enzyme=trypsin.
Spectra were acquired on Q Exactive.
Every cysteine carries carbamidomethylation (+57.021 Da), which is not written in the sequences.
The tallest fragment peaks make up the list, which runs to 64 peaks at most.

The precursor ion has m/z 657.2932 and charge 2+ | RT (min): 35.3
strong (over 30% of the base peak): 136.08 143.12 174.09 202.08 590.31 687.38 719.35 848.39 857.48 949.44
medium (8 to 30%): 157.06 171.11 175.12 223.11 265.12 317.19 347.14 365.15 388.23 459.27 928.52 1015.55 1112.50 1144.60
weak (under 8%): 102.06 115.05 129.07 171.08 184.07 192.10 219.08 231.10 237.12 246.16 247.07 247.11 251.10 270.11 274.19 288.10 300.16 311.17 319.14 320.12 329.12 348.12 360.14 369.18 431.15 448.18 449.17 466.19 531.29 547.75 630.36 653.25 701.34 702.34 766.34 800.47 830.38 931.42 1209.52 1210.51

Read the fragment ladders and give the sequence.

The uncharged mass of the precursor at m/z 657.2932 (2+) is 1312.572 Da.

y ladder (C-terminus first), start = water + proton (19.018):
y1 175.12: +156.10 = R
y2 246.16: +71.04 = A
y3 317.19: +71.03 = A
y4 388.23: +71.04 = A
y5 459.27: +71.04 = A
y6 590.31: +131.04 = M
y7 719.35: +129.04 = E
y8 848.39: +129.04 = E
y9 949.44: +101.05 = T
y10 1112.50: +163.06 = Y
From the last y ion to the intact peptide (MH+): 201.08 = a gap that could be N + S

b ladder from the N-terminus, baseline proton = 1.007:
b2 202.08: +201.07 = a gap that could be N + S
b3 365.15: +163.07 = Y
b4 466.19: +101.04 = T

Combined: (201.07 Da)YTEEMAAAAR. These steps give only the mass of each gap.

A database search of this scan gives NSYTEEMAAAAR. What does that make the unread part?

201.07 = NS (calculated 201.075)
The peptide's calculated mass is 1312.572 Da.

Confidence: secure, 99%
Annotation:
Imm-Y	136.08
y9	949.44
y8	848.39
b2	202.08
y7	719.35
a2	174.09
y6	590.31
b3	365.15
y10	1112.50
y5	459.27
y1	175.12
y4	388.23
b3-H2O	347.14
y3	317.19
int. SY-CO	223.11
int. YT	265.12
y2	246.16
int. YT-CO	237.12
b3-NH3	348.12
b2-H2O	184.07
int. TE	231.10
y8-H2O	830.38
y9-H2O	931.42
int. YT-H2O	247.11
int. SY	251.10
y7-H2O	701.34
int. TEE	360.14
b4-H2O	448.18
Imm-E	102.06
b4-NH3	449.17
b4	466.19
y10-H2O++	547.75
Another precursor seems to contribute: AVESAGIGVQEVR, 2+, precursor 657.85. Ions: b2 171.11, y2 274.19, b3 300.16, y4 531.29, y5 630.36, y6 687.38, y7 800.47, y8 857.48, y9 928.52, y10 1015.55, y11 1144.60